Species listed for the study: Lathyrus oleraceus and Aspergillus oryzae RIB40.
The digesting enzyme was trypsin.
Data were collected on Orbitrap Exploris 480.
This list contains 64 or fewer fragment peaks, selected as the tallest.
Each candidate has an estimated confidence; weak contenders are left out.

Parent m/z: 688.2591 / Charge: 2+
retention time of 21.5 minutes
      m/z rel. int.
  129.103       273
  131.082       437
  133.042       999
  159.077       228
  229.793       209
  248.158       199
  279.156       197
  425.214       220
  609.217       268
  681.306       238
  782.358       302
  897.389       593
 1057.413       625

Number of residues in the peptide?
It has 11 residues.

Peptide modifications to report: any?
Yes. Modification entry: carbamidomethylation on C3, carbamidomethylation on C4, carbamidomethylation on C7 and carbamidomethylation on C9.

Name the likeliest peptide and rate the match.
  SAC[+57.0215]C[+57.0215]DTC[+57.0215]LC[+57.0215]TK (almost certain, 99%)

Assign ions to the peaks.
{"y2": 248.158, "y5": 681.306, "y6": 782.358, "y7": 897.389, "y8": 1057.413, "y9++": 609.217, "b2": 159.077, "y1-H2O": 129.103, "a2": 131.082, "imm(C(cam))": 133.042}

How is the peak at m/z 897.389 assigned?
The ion at m/z 897.389 is y7, corresponding to the last 7 residues (DTCLCTK), charge 1+.